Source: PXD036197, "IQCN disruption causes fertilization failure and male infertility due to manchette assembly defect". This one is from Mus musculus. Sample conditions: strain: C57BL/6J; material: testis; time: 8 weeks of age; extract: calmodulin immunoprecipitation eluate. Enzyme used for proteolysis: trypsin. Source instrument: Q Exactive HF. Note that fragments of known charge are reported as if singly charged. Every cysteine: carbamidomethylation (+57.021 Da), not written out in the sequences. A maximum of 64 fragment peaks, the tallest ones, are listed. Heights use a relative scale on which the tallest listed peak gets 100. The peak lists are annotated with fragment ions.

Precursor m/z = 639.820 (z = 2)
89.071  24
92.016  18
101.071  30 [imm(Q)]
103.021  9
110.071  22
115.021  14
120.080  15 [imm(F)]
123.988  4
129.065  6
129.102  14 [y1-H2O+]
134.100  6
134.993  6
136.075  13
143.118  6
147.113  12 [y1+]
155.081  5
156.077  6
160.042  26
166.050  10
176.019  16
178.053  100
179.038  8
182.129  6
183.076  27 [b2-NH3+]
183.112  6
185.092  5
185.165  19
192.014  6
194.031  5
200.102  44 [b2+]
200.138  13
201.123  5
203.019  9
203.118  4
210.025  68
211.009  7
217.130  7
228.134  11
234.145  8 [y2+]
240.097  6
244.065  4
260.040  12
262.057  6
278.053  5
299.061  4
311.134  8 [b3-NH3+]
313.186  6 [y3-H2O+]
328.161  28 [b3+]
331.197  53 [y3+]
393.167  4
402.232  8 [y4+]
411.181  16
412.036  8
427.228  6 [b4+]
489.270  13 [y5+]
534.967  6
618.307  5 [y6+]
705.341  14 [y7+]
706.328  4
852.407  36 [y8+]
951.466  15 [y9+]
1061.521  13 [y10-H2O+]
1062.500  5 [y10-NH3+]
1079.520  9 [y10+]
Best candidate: AQQVFSESAPSK
Confidence: confident, 99%
Formula: C55H87N15O20; Calculated monoisotopic mass: 1277.6252 Da; Intensity explained: 40%; Cleavages seen: 10 of 11; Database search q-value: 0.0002; Taxon: Mus musculus; Neutral mass: 1277.625 Da; Cleavage: one end was not made by the enzyme; Stretches of unproven order: A1-Q2